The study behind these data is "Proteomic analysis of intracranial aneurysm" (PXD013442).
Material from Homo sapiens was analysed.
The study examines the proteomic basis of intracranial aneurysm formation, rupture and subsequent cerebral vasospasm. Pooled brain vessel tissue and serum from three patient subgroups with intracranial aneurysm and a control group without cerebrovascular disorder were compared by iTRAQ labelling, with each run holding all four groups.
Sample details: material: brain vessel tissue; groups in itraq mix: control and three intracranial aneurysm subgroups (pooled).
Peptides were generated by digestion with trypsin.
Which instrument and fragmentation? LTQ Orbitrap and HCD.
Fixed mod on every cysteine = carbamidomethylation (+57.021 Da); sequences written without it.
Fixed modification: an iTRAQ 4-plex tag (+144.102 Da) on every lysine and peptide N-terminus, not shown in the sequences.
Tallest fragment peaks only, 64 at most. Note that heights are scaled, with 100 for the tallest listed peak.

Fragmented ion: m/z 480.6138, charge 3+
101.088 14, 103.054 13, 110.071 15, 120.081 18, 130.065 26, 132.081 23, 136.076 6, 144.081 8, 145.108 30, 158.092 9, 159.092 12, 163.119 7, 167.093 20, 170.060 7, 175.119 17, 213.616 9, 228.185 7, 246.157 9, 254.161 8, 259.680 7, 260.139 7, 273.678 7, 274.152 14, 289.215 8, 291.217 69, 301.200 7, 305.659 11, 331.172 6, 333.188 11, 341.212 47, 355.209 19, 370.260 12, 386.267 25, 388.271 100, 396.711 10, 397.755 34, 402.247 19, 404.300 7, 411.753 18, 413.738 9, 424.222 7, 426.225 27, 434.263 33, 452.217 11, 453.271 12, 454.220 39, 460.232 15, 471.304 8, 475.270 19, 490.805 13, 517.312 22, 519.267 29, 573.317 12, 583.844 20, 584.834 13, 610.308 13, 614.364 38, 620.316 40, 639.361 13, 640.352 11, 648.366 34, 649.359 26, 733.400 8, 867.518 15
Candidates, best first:
- EWIPRPPEK | very strong, 99%
Mods: only the fixed ones | Chemical formula: C62[13C]6H106N16[15N]2O16 | Theoretical neutral mass: 1438.8176 Da | Error: +1.4 ppm | Source protein: Platelet-activating factor acetylhydrolase IB subunit beta (PAFAH1B1, P43034) | Protein's organism: Homo sapiens | Observed mass: 1438.820 Da
Peaks accounted for: 145.11: intact tag; 159.09: imm W; 246.16: a1; 274.15: b1; 291.22: y1; 402.25: y2-H2O; 413.74: b5++; 434.26: y6++; 460.23: b2; 490.81: y7++; 517.31: y3; 573.32: b3; 583.84: y8++; 614.36: y4; 867.52: y6